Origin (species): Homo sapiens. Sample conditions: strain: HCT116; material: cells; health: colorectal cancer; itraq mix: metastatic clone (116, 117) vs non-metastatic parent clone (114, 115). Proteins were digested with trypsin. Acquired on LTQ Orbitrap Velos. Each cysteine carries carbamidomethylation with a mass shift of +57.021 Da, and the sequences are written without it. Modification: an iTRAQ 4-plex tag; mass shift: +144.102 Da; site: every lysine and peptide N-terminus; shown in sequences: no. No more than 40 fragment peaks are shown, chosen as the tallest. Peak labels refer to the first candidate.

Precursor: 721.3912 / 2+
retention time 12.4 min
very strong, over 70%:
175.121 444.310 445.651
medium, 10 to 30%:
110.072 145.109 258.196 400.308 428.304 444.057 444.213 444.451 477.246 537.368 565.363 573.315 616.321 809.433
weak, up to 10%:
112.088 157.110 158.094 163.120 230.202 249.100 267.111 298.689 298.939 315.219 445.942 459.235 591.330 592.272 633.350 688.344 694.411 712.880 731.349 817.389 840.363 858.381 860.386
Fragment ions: imm. H (110.072) | imm. R-NH3 (112.088) | tag ion (145.109) | y1-H2O (157.110) | y1-NH3 (158.094) | y1 (175.121) | a1 (230.202) | int. HE-H2O (249.100) | b1 (258.196) | int. HE (267.111) | b2 (315.219) | a3 (400.308) | b3 (428.304) | int. STNR (459.235) | a4 (537.368) | b4 (565.363) | y5-NH3 (616.321) | y5 (633.350) | b5 (694.411) | parent-NH3++ (712.880) | y6-NH3 (731.349) | b6 (809.433)
Match: LGIHEDSTNRR
Confidence in the match: fairly high
Competing matches: nothing close
Modifications: only the fixed ones | Molecular formula: C56[13C]3H100N21[15N]O20 | Theoretical neutral mass: 1440.7555 Da | Mass error: +8.5 ppm | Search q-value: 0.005 | Protein match: Heat shock protein HSP 90-beta (HSP90AB1, P08238) | Location: 439-449 | Measured neutral mass: 1440.768 Da